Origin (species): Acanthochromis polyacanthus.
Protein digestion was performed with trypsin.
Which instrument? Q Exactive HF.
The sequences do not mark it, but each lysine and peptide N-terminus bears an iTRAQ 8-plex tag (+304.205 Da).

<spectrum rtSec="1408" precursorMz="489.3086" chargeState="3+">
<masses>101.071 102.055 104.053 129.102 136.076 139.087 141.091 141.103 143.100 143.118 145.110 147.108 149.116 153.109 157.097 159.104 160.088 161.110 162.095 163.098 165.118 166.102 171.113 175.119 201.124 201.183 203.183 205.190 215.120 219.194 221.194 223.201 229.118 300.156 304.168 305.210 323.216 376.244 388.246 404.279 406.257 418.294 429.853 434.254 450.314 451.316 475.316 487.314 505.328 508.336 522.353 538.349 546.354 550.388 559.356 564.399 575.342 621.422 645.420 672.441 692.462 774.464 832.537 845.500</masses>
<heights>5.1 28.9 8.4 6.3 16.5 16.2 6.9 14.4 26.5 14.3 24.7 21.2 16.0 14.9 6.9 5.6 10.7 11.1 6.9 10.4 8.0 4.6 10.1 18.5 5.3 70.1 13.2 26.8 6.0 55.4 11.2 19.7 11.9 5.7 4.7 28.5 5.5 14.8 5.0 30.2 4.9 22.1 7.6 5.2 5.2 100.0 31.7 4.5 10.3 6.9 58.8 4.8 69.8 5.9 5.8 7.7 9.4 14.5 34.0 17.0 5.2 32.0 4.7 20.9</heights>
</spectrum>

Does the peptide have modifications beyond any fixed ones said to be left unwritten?
No, none.

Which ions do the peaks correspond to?
mz,ion
451.316,y1
522.353,y2
621.422,y3
692.462,y4
404.279,b1
475.316,b2
546.354,b3
645.420,b4
774.464,b5
845.500,b6
505.328,y2-NH3
300.156,int(AVE)
102.055,imm. E
305.210,tag ion

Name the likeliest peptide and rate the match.
VAAVEAVAK (99%)

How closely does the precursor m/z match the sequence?
The error is -5.8 ppm, given a calculated m/z of 489.3115.

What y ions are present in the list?
y1, y2, y3 and y4.

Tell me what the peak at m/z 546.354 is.
The m/z 546.354 peak is b3, meaning the first 3 residues (VAA), charge 1+.

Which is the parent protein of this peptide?
Spectrin beta chain (A0A3Q1ELG8), residues 481 to 489 (other genes whose proteins hold it: 1).